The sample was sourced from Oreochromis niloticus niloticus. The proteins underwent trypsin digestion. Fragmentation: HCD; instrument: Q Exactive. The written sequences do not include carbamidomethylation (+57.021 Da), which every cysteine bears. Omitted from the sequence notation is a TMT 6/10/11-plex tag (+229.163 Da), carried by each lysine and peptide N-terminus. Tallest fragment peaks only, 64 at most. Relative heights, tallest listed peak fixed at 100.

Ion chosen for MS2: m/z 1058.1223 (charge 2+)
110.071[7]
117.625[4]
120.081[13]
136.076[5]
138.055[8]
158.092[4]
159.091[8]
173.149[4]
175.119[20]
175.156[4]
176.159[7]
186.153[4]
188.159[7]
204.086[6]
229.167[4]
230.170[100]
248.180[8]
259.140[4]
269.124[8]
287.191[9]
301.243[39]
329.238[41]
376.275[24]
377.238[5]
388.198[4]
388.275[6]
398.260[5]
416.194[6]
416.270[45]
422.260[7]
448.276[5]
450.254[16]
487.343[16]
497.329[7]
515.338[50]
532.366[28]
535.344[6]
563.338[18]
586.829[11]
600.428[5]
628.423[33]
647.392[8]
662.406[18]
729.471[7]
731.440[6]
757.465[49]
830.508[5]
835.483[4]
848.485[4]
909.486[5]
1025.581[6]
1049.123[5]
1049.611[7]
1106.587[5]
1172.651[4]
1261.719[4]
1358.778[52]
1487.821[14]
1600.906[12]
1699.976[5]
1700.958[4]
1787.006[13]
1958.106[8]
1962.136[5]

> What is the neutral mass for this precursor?
The value is 2114.230 Da, the product of (m/z − 1.00728) and 2.

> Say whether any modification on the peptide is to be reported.
No modification to report.

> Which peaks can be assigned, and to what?
* 175.119 = y1
* 731.440 = y7
* 830.508 = y8
* 1261.719 = y12
* 1358.778 = y13
* 1487.821 = y14
* 1600.906 = y15
* 1699.976 = y16
* 1787.006 = y17
* 329.238 = b1
* 416.270 = b2
* 515.338 = b3
* 628.423 = b4
* 757.465 = b5
* 1025.581 = b8
* 1172.651 = b9
* 158.092 = y1-NH3
* 259.140 = y2-NH3
* 398.260 = b2-H2O
* 497.329 = b3-H2O
* 301.243 = a1
* 388.275 = a2
* 487.343 = a3
* 600.428 = a4
* 729.471 = a5
* 1049.123 = p-H2O 2+
* 1049.611 = p-NH3 2+
* 269.124 = PGN internal
* 416.194 = PGNF internal
* 120.081 = immonium F
* 230.170 = tag ion

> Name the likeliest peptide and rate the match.
VSVIEPGNFIVATGILTR
Estimated confidence: almost certain, 99%
Other contenders: -

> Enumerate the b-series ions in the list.
b1, b2, b3, b4, b5, b8 and b9.

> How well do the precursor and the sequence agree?
The error is -0.1 ppm, given a calculated m/z of 1058.1224.